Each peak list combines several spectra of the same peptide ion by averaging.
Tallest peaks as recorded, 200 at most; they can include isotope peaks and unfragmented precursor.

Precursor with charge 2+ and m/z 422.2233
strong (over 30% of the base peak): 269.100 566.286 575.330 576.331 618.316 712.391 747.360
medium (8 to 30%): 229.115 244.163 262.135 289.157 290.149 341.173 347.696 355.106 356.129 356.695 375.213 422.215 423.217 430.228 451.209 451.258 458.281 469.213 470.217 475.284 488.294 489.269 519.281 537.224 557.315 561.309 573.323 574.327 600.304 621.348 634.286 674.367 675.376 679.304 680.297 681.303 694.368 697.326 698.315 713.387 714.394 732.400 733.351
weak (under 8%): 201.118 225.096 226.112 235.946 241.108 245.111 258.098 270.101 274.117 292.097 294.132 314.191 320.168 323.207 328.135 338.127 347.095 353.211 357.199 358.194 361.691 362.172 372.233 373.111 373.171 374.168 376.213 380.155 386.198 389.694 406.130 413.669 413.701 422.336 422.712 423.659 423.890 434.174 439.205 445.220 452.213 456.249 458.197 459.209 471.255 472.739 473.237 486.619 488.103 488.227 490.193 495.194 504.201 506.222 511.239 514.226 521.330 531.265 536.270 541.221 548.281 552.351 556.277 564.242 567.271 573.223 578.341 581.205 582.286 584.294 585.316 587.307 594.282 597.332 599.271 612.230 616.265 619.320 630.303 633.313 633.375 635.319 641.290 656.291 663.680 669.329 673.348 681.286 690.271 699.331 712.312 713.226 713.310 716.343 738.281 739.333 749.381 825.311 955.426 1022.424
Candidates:
1) MHSLIDK | 0.99
Modified residues: none; Monoisotopic mass: 842.4320 Da; Share of listed intensity explained: 38%; Order not fixed by the main ion series: none
Fragment matches:
* 262.14 = y2 +DK
* 375.21 = y3 +I
* 488.29 = y4 +L
* 575.33 = y5 +S
* 712.39 = y6 +H
* 356.70 = y6++
* 269.10 = b2 +MH
* 356.13 = b3 +S
* 469.21 = b4 +L
* 582.29 = b5 +I
* 697.33 = b6 +D
* 245.11 = y2-NH3
* 358.19 = y3-NH3
* 557.32 = y5-H2O
* 694.37 = y6-H2O
* 347.70 = y6-H2O++
* 338.13 = b3-H2O
* 451.21 = b4-H2O
* 226.11 = b4-H2O++
* 679.30 = b6-H2O
* 241.11 = a2
* 328.14 = a3
* 669.33 = a6
* 413.70 = prec-NH3++
* 422.22 = prec++
* 451.26 = int. HSLI
* 270.10 = b2 13C
* 357.20 = y6++ 13C
* 376.21 = y3 13C
* 422.71 = prec++ 13C
* 452.21 = b4-H2O 13C
* 470.22 = b4 13C
* 576.33 = y5 13C
* 713.39 = y6 13C

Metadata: Sample origin: Zea mays. Acquired with CID fragmentation.